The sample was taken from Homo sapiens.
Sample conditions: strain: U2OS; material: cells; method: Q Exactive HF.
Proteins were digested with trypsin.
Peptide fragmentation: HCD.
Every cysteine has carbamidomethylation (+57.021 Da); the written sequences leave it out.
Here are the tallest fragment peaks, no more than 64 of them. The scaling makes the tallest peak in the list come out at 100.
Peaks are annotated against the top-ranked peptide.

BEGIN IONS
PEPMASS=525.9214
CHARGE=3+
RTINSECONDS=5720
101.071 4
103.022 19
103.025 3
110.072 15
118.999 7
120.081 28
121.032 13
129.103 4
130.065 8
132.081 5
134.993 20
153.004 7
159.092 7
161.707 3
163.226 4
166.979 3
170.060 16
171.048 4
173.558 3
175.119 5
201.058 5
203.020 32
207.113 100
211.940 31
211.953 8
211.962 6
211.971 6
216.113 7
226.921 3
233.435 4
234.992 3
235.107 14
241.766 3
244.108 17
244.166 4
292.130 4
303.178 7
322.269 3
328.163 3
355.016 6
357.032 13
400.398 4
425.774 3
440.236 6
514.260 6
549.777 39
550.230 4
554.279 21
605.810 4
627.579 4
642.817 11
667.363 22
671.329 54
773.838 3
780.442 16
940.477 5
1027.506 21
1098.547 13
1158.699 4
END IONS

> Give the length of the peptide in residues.
The peptide is 13 residues long.

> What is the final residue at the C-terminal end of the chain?
R = arginine.

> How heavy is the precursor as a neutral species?
Evaluating 3 × (m/z − 1.00728) gives 1574.742 Da.

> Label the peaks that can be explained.
Imm-Q (101.071), Imm-H (110.072), Imm-F (120.081), Imm-W (159.092), y1+ (175.119), a2+ (207.113), internal GW-CO (216.113), b2+ (235.107), internal GW (244.108), b3+ (292.130), y2+ (303.178), y3+ (440.236), y8++ (514.260), y9++ (549.777), y4+ (554.279), y10++ (642.817), y5+ (667.363), y11++ (671.329), y6+ (780.442), y7+ (940.477), y8+ (1027.506), y9+ (1098.547)

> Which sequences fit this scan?
SFGWASCLLNHQR
Chance of being right: 99%

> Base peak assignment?
Ion: a2+. m/z: 207.113. Corresponds to the first 2 residues (SF), charge 1+, minus CO.

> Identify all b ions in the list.
b2 and b3.

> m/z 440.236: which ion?
The ion at m/z 440.236 is y3+, corresponding to the last 3 residues (HQR), charge 1+.

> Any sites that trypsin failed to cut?
Missed sites: 0.